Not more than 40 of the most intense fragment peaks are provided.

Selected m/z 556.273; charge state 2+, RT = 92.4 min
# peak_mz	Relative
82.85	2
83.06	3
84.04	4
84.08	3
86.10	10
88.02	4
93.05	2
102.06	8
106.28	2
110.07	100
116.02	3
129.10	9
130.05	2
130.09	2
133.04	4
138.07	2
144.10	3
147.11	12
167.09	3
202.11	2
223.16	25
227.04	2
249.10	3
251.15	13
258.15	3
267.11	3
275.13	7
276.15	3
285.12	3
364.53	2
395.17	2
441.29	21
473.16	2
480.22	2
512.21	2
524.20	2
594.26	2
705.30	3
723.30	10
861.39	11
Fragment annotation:
110.07 → Imm-H
223.16 → a2
251.15 → b2
147.11 → y1
861.39 → y7
86.10 → Imm-L/I
723.30 → b6
129.10 → y1-H2O
102.06 → Imm-E
84.04 → Imm-E-H2O
276.15 → y2
84.08 → Imm-K-NH3
705.30 → b6-H2O
258.15 → y2-H2O
594.26 → b5
473.16 → internal NDNE
130.09 → y1-NH3
480.22 → b4
Proposed sequence: HINDNELEK, confident
Modifications: none
Molecular formula: C46H74N14O18
Calculated mass: 1110.5306 Da
Bonds covered: 6 of 8
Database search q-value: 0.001
Protein: Uncharacterized protein (A0A6F8EKX7)
Measured neutral mass: 1110.531 Da

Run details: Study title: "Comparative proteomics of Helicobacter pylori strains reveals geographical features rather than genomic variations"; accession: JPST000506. Recorded for this sample: organism: Helicobacter pylori. Protein cleavage by trypsin.